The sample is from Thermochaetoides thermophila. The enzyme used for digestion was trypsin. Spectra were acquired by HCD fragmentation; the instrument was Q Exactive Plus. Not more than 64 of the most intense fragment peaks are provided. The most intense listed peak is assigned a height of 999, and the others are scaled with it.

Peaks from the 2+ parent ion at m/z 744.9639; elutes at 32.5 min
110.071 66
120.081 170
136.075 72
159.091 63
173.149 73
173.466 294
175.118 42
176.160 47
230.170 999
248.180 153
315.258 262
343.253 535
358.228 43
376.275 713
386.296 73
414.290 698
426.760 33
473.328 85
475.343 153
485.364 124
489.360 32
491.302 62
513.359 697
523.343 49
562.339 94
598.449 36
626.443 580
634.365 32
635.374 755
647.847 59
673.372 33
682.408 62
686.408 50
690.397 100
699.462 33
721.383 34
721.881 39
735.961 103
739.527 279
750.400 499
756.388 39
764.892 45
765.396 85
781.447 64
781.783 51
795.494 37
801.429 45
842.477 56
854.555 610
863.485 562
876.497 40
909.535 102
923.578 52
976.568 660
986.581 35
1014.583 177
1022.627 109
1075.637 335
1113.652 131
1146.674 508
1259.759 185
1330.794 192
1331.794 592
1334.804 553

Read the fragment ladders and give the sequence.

Precursor: m/z 744.9639; charge: 2+; neutral mass: 1487.913 Da.

y-ion series, C-terminus onward, starting at 19.018 (water plus a proton):
y1 376.275: +357.257 = K(+229.16)
y2 475.343: +99.068 = V
y3 635.374: +160.031 = C(+57.02)
y4 750.400: +115.026 = D
y5 863.485: +113.085 = L/I
y6 976.568: +113.083 = L/I
y7 1075.637: +99.069 = V
y8 1146.674: +71.037 = A
What is left from the last y ion to MH+: 342.25 = L/I with the terminal +229.16

b ladder from the N-terminus, baseline proton = 1.007:
b1 343.253: +342.246 = L/I with the terminal +229.16
b2 414.290: +71.037 = A
b3 513.359: +99.069 = V
b4 626.443: +113.084 = L/I
b5 739.527: +113.084 = L/I
b6 854.555: +115.028 = D
b7 1014.583: +160.028 = C(+57.02)
b8 1113.652: +99.069 = V
From the final b ion to the full peptide (MH+, water subtracted): 357.26 = K(+229.16)

Peptide matched to the spectrum: (tmt)-LAVLLDC(cam)VK(tmt), computed mass 1487.915 Da. These steps cannot tell L from I.

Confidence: 99%
Marked peaks: tag ion at 230.170, a1 at 315.258, b1 at 343.253, y1 at 376.275, a2 at 386.296, b2 at 414.290, y2 at 475.343, a3 at 485.364, b3 at 513.359, a4 at 598.449, b4 at 626.443, y3 at 635.374, parent-H2O²⁺ at 735.961, b5 at 739.527, y4 at 750.400, b6 at 854.555, y5 at 863.485, y6 at 976.568, b7 at 1014.583, y7 at 1075.637, b8 at 1113.652, y8 at 1146.674